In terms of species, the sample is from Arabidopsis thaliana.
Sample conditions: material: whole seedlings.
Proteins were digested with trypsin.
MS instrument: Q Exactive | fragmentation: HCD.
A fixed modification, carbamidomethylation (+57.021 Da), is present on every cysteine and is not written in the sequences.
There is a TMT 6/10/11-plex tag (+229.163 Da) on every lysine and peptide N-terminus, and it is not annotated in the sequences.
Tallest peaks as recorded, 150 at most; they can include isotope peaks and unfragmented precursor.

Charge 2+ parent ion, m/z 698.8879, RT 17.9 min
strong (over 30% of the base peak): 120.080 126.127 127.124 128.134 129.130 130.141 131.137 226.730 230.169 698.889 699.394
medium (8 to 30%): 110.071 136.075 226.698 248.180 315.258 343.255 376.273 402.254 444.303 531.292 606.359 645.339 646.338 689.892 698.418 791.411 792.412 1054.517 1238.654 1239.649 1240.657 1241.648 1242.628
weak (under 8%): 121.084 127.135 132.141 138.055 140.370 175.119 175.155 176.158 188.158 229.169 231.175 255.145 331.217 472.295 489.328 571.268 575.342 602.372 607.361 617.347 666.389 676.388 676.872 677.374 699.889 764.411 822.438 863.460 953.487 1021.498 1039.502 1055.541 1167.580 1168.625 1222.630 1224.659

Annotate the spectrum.
126.13 (tag reporter), 127.12 (tag reporter), 127.14 (tag reporter), 128.13 (tag reporter), 129.13 (tag reporter), 130.14 (tag reporter), 131.14 (tag reporter), 132.14 (tag reporter isotope), 230.17 (whole tag), 231.18 (whole tag isotope), 315.26 (a1), 343.26 (b1), 376.27 (y1), 444.30 (b2), 575.34 (b3), 606.36 (y3), 607.36 (y3 isotope), 676.39 (b4), 689.89 (parent-H2O++), 698.89 (parent++), 699.39 (parent++ isotope), 699.89 (parent++ 2nd isotope), 791.41 (b5), 822.44 (y5), 953.49 (y6), 1021.50 (b7), 1054.52 (y7)

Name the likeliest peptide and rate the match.
#1 LTMTDTEK (very strong)

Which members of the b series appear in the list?
b1, b2, b3, b4, b5 and b7.

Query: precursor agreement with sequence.
Calculated m/z: 698.8915; error: -5.2 ppm.

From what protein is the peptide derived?
(thale cress) hypothetical protein (AT9943_LOCUS8482, A0A7G2EDQ6), residues 182 to 189; the same sequence is also encoded elsewhere (other genes: 3).